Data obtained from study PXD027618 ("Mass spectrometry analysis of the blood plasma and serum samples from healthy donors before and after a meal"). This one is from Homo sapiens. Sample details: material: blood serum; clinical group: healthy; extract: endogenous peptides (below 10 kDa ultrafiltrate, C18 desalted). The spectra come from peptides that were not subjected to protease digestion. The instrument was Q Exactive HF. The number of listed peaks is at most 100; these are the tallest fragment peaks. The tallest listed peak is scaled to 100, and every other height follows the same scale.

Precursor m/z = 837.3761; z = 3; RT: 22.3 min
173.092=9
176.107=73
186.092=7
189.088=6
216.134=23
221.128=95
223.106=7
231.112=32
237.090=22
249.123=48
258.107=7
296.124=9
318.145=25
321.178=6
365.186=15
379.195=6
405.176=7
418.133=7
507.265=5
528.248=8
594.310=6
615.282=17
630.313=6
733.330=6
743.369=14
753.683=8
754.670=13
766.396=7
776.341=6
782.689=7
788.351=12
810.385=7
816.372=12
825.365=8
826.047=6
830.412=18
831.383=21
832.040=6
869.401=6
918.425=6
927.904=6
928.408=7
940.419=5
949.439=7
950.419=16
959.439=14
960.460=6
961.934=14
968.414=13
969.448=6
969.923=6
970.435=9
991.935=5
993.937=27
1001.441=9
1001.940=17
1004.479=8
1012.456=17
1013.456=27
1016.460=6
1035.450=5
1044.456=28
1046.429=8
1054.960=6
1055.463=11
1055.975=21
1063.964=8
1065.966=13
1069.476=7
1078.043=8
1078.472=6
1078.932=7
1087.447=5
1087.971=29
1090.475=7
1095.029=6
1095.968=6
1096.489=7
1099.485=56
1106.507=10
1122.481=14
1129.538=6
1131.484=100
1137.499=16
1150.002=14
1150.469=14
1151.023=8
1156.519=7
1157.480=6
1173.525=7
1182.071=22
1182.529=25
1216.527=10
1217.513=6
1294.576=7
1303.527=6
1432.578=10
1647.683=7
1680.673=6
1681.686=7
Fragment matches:
y2 237.090
y3 365.186
y4 528.248
y5 615.282
y6 743.369
y7 830.412
y8 959.439
y9 1106.507
y11 1294.576
y16^2 950.419
y17^2 993.937
y19^2 1087.971
y20^2 1131.484
y20^3 754.670
y21^3 788.351
b2 249.123
b9 1044.456
b11 1216.527
b12 1303.527
b14^2 776.341
b15 1680.673
b18^2 991.935
b20^2 1137.499
y2-CH4SO 173.092
y16-CH4SO^2 918.425
y17-CH4SO^2 961.934
y18-H2O^2 1035.450
y19-CH4SO^2 1055.975
y20-H2O^2 1122.481
y21-NH3^2 1173.525
b2-H2O 231.112
b3-H2O 318.145
b4-H2O 405.176
a2 221.128
precursor-H2O^3 831.383
internal SK 216.134
internal KSY 379.195
b15 isotope 1681.686
First choice: FTSSTSYNRGDSTFESKSYKM(+15.99)A [99%]
Chemical formula: C107H160N28O40S
Precursor mass error: -0.1 ppm
Matched intensity: 53%
Cleavages seen: 16 of 21
Organism: Homo sapiens
Precursor neutral mass: 2509.106 Da